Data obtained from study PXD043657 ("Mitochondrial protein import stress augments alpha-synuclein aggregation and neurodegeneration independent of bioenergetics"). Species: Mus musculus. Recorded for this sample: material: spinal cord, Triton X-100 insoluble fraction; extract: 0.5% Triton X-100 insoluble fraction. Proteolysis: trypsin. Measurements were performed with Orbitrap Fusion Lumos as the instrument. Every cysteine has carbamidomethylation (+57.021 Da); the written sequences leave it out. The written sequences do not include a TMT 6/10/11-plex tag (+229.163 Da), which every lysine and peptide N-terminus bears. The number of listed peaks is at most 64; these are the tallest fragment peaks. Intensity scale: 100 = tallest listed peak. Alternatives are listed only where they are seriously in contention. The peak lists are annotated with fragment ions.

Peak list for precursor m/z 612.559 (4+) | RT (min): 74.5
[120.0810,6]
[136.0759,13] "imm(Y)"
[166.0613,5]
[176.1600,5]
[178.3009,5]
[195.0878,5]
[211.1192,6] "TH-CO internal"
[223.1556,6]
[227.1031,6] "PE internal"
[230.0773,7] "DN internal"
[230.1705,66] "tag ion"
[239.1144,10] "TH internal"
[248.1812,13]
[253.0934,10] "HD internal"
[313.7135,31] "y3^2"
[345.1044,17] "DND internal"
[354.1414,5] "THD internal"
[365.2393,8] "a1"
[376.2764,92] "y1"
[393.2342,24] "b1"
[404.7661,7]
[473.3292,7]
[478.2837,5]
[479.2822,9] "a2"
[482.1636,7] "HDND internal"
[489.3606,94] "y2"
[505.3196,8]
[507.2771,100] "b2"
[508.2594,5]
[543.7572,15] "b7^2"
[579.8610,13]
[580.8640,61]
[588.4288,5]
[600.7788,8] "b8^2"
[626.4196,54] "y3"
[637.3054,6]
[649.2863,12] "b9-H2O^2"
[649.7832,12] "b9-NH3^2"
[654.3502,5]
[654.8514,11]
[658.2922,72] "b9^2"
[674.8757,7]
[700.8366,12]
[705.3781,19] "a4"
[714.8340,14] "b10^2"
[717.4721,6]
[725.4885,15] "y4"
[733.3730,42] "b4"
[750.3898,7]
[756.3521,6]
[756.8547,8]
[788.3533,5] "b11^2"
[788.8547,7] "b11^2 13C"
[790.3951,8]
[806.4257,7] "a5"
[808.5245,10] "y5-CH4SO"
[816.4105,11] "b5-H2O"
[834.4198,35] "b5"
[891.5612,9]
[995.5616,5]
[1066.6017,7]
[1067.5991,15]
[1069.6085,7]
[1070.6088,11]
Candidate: YNPETHDNDIM[Oxidation]M[Oxidation]VHLK
Estimated confidence: almost certain, 99%
Calculated mass: 2446.2027 Da
Matched intensity: 75%
Cleavages seen: 13 of 15